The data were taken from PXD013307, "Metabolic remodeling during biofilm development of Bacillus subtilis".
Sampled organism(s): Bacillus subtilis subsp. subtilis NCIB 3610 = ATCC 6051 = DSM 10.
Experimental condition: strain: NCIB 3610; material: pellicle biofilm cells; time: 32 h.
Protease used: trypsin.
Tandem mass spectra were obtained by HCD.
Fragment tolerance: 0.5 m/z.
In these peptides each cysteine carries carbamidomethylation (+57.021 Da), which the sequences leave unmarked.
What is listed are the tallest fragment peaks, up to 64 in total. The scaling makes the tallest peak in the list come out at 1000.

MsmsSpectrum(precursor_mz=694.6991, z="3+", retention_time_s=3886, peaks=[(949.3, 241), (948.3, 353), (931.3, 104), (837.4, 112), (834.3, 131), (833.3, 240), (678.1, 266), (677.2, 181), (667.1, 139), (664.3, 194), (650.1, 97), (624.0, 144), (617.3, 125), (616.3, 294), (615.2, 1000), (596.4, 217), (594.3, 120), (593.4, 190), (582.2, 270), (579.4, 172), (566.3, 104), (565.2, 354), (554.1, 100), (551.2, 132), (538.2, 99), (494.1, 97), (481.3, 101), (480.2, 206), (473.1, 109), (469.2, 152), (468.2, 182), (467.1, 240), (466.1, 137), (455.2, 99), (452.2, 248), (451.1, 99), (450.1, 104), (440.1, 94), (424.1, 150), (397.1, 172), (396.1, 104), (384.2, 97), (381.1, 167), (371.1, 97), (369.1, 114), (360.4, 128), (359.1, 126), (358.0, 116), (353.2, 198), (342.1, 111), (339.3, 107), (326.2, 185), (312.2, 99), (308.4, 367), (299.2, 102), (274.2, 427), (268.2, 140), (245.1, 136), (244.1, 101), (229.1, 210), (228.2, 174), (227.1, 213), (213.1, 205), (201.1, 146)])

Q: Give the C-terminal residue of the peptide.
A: Arginine (R).

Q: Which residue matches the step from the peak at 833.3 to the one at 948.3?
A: It works out to 115.0, which fits aspartate (D) (residue mass 115.0).

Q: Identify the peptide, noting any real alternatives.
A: LAPAVLVIEDIDSMPEDVR
Probability correct: 99%
Close rivals: none

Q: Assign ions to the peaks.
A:
| m/z | ion |
|---|---|
| 274.2 | y2+ |
| 615.2 | y5+ |
| 308.4 | y5++ |
| 833.3 | y7+ |
| 948.3 | y8+ |
| 452.2 | b5+ |
| 565.2 | b6+ |
| 664.3 | b7+ |
| 371.1 | y3-H2O+ |
| 931.3 | y8-NH3+ |
| 424.1 | a5+ |
| 566.3 | b6+ 13C |
| 616.3 | y5+ 13C |
| 834.3 | y7+ 13C |

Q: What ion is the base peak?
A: m/z 615.2, ion y5+, the last 5 residues (PEDVR), charge 1+.